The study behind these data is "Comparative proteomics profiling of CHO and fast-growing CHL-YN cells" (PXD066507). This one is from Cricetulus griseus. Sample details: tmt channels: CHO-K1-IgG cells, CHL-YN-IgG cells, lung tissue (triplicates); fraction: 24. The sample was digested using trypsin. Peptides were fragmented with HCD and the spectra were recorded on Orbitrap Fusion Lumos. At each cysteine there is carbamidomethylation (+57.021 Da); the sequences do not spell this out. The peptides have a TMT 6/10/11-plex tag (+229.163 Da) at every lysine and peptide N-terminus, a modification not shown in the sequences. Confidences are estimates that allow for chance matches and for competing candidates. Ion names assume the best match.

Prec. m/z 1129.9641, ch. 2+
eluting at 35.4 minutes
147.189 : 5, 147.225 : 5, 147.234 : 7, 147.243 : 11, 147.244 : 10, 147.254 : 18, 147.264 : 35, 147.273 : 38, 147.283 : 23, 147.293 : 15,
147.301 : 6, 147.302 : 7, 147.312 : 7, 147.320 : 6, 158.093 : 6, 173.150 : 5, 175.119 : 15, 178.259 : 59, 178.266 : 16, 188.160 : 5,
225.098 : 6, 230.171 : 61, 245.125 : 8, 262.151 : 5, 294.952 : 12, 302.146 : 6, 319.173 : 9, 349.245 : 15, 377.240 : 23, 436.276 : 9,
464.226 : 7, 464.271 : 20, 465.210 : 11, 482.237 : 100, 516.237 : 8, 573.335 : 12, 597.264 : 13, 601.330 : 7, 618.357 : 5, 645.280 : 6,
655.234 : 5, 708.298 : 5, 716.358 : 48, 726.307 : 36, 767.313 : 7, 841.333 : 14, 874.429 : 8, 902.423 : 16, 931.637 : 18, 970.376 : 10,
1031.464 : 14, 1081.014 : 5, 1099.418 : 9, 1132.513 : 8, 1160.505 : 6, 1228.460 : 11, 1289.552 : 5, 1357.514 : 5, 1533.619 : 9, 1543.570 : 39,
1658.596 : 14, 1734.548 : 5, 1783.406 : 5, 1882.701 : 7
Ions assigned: 175.12 (y1+); 262.15 (y2+); 319.17 (y3+); 482.24 (y4+); 597.26 (y5+); 726.31 (y6+); 841.33 (y7+); 970.38 (y8+); 1099.42 (y9+); 1228.46 (y10+); 1357.51 (y11+); 1543.57 (y13+); 1658.60 (y14+); 1882.70 (y16+); 377.24 (b1+); 464.27 (b2+); 601.33 (b3+); 716.36 (b4+); 902.42 (b6+); 1031.46 (b7+); 1160.51 (b8+); 1289.55 (b9+); 645.28 (b9++); 1533.62 (b11+); 767.31 (b11++); 158.09 (y1-NH3+); 245.13 (y2-NH3+); 302.15 (y3-NH3+); 464.23 (y4-H2O+); 465.21 (y4-NH3+); 708.30 (y6-H2O+); 349.25 (a1+); 436.28 (a2+); 573.34 (a3+); 874.43 (a6+); 1132.51 (a8+); 225.10 (internal-SH); 230.17 (whole tag)
Possible sequences: {"FSHDGEEEEEDEDYGSR": "confident"}
Elemental formula: C90[13C]4H132N23[15N]O41
Theoretical neutral mass: 2257.9086 Da
Mass error: +2.2 ppm
Share of listed intensity explained: 64%
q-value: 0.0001
From protein: Zinc finger CCCH domain-containing protein 14 (Zc3h14, A0A8C2M7M1)
Location: 308-324
Organism: Cricetulus griseus
Precursor neutral mass: 2257.914 Da
Stretches of unproven order: G5-E6